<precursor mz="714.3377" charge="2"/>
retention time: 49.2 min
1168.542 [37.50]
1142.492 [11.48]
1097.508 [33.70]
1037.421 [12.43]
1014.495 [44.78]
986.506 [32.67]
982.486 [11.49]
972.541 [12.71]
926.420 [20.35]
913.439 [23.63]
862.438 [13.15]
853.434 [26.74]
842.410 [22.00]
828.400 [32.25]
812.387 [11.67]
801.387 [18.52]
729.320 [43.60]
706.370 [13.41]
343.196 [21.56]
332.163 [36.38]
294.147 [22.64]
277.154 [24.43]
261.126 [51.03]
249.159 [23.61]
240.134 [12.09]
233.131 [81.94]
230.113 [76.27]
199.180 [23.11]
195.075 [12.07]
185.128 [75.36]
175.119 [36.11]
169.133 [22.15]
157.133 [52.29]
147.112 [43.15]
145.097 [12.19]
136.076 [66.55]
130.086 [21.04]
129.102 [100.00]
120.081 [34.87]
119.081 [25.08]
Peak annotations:
m/z 147.11: y1 +K
m/z 294.15: y2 +M(ox)
m/z 812.39: y6
m/z 926.42: y7 +N
m/z 1142.49: y9 +SE
m/z 185.13: b2 +LA
m/z 129.10: y1-H2O
m/z 130.09: y1-NH3
m/z 157.13: a2
m/z 120.08: immonium F
Putative peptide: LATSENFEELM(ox)K
Chance of being right: 0.99
Modifications: oxidation on M11; Elemental formula: C61H98N14O23S; Precursor error: -2.9 ppm; Share of listed intensity explained: 30%; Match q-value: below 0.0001; Source protein: Fatty acid-binding protein, muscle (100120312, A0A7M7G8K8); Position in protein: 11-22; Residues whose order the peaks leave open: L1-A2, S4-E5, F7-L10

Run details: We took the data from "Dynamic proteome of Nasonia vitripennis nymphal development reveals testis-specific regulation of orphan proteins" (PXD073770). This one is from Nasonia vitripennis. The protein sample was treated with trypsin for digestion. Run on Q Exactive HF.